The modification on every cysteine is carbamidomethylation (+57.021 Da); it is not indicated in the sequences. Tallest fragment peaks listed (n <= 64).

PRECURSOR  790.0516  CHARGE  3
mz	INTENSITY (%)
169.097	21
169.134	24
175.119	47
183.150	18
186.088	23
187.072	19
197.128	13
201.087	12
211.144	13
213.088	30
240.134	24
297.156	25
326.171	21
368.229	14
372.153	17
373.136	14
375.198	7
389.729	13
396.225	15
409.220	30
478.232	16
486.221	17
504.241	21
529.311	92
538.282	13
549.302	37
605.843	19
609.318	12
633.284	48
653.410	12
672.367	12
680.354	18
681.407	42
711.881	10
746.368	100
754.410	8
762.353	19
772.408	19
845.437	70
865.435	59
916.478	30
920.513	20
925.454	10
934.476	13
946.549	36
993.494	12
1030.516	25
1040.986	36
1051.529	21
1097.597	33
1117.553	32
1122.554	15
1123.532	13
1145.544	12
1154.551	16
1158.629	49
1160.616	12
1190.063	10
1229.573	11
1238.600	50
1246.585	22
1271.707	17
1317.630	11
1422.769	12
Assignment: GMVLHAAGQWAESNAVLEEAER
Estimated probability: 0.99
Modified residues: none
Formula: C101H158N30O34S
Monoisotopic mass: 2367.1277 Da
Precursor mass error: +2.2 ppm
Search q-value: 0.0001
Protein match: Lipoprotein (MXAN_5683, Q1D0K2)
Observed mass: 2367.133 Da
Fragment ions:
y1: 175.119
y3: 375.198
y4: 504.241
y5: 633.284
y6: 746.368
y7: 845.437
y8: 916.478
y9: 1030.516
y10: 1117.553
y11: 1246.585
y12: 1317.630
b5: 538.282
b6: 609.318
b7: 680.354
b9: 865.435
b11: 1122.554
b15²⁺: 762.353
y11-NH3: 1229.573

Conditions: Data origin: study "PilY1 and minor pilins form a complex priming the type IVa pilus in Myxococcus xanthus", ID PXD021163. The origin of the sample is Myxococcus xanthus DK 1622. Conditions of this sample: strain: DK1622 derivative. Peptides were produced with trypsin as the protease. Instrument: Q Exactive.